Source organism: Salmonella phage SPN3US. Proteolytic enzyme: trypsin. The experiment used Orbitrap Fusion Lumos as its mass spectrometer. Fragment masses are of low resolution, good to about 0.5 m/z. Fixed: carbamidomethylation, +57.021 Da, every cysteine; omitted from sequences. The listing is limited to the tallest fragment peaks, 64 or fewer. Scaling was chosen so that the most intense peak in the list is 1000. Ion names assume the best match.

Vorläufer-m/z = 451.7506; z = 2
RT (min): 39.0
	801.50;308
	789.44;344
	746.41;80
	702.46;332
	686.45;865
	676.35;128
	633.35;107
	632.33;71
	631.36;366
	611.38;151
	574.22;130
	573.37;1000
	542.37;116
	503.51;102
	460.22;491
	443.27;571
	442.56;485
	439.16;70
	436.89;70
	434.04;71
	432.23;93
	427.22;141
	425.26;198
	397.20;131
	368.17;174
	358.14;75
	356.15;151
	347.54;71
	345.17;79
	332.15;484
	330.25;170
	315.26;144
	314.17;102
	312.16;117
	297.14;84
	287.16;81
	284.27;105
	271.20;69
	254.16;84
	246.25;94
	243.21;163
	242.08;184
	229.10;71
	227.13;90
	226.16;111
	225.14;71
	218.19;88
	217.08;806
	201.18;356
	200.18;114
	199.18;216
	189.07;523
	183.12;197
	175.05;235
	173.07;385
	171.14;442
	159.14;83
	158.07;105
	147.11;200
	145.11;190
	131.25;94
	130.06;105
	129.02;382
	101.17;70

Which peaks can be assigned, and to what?
147.11 y1 | 189.07 a2 | 199.18 b2-H2O | 201.18 y2-NH3 | 217.08 b2 | 218.19 y2 | 287.16 y5^2 | 312.16 b3-H2O | 314.17 y3-H2O | 330.25 b3 | 332.15 y3 | 425.26 b4-H2O | 442.56 parent-H2O^2 | 460.22 y4 | 573.37 y5 | 574.22 y5+i | 686.45 y6 | 801.50 y7

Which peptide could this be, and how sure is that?
TDLLQNAK (confidence 0.99)

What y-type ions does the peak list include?
y1, y2, y3, y4, y5, y6 and y7.

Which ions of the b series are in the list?
b2 and b3.

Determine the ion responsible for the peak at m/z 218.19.
You are looking at y2 at m/z 218.19, which corresponds to the last 2 residues (AK), charge 1+.